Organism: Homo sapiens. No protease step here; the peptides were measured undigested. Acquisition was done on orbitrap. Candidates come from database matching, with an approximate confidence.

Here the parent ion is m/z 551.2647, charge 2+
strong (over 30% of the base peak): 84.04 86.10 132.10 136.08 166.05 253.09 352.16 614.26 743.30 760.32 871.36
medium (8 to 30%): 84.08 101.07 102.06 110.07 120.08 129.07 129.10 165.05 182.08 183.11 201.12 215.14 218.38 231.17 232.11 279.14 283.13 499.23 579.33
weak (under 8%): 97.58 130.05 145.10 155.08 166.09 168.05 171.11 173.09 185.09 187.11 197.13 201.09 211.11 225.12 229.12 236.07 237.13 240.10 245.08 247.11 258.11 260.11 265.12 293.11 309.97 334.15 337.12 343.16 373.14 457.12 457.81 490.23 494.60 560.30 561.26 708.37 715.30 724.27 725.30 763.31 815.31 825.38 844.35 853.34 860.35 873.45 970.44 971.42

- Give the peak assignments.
  84.04 E-18 immonium; 86.10 L/I immonium; 101.07 Q immonium; 102.06 E immonium; 110.07 H immonium; 120.08 F immonium; 132.10 y_1; 231.17 y_2; 240.10 int EQ-18; 245.08 int DE; 253.09 b_2; 258.11 int EQ; 334.15 b_3-18; 352.16 b_3; 373.14 int DEQ; 499.23 b_4; 614.26 b_5; 715.30 a_6; 743.30 b_6; 853.34 b_7-18; 871.36 b_7

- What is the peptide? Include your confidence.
  DHVFDEQVI
Est. probability: 99%

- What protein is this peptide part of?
  Dolichyl-diphosphooligosaccharide--protein glycosyltransferase subunit 1 (RPN1, P04843), residues 357 to 365.

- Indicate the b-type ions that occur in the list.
  b2, b3, b4, b5, b6 and b7.